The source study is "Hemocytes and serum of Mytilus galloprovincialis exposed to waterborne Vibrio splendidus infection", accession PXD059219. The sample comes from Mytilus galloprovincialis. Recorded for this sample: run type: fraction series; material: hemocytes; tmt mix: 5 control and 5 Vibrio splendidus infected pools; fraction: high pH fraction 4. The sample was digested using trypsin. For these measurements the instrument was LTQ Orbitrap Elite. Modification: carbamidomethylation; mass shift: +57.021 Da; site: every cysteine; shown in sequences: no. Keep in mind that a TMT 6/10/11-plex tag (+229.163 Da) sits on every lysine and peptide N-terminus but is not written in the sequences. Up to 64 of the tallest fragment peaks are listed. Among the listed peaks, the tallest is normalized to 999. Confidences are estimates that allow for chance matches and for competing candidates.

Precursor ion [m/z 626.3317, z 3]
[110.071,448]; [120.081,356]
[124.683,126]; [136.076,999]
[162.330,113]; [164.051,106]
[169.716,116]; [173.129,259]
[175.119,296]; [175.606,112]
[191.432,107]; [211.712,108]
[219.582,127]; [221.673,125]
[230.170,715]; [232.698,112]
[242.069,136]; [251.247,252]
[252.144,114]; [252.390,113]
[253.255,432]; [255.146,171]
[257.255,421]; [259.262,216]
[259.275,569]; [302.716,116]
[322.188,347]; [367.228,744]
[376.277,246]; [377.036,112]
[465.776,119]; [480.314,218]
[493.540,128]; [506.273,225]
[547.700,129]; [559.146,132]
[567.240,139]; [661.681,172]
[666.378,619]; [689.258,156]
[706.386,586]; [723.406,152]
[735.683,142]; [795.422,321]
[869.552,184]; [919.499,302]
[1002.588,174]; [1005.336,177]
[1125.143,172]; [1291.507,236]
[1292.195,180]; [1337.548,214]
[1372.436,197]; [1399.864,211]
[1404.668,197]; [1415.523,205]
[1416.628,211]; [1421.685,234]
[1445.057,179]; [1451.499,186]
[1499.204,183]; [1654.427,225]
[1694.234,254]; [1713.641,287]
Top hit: HIADEYGGVTVSFPR
Confidence: 0.99
Molecular formula: C82[13C]4H130N21[15N]O25 | Theoretical neutral mass: 1875.9682 Da | Error: +2.7 ppm | Backbone bonds with an ion: 8 of 14 | Measured neutral mass: 1875.973 Da
Marked peaks:
m/z 175.119: y(1)
m/z 506.273: y(4)
m/z 706.386: y(6)
m/z 919.499: y(9)
m/z 367.228: b(1)
m/z 480.314: b(2)
m/z 666.378: b(4)
m/z 795.422: b(5)
m/z 255.146: y(2)-NH3
m/z 110.071: immonium H
m/z 120.081: immonium F
m/z 136.076: immonium Y
m/z 230.170: cleaved tag